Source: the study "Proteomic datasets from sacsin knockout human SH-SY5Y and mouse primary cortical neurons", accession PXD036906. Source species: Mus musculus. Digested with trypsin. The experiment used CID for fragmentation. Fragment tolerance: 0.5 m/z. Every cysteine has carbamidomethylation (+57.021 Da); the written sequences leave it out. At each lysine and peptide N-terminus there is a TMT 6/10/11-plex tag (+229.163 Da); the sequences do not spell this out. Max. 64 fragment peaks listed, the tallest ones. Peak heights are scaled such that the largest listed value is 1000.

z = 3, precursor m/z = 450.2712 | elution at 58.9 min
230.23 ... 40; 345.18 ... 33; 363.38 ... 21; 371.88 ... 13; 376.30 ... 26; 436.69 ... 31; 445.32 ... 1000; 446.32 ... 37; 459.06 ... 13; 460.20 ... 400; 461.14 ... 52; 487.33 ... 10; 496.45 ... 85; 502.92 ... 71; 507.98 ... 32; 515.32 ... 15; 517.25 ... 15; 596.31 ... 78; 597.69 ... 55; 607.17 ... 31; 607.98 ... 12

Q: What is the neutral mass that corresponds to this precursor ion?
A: Multiplying (m/z − 1.00728) by 3 gives a neutral mass of 1347.792 Da.

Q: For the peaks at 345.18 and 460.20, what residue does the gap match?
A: The spacing of 115.02 matches aspartate (D), whose residue mass is 115.03.

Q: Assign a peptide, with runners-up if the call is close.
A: {"DDFPLRK": "very high"}

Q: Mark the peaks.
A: 345.18 is b1, 376.30 is y1, 445.32 is y5²⁺, 460.20 is b2, 461.14 is b2+i, 502.92 is y6²⁺, 607.17 is b3, 607.98 is b3+i

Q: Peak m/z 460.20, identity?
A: m/z 460.20 is b2: the first 2 residues (DD), charge 1+.

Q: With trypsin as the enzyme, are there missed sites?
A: The number of missed sites is 1: after R6.

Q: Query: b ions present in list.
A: b1, b2 and b3.

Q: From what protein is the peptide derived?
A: Histone deacetylase 9 (Hdac9, Q99N13), residues 211 to 217; it is shared, with other genes numbering 2.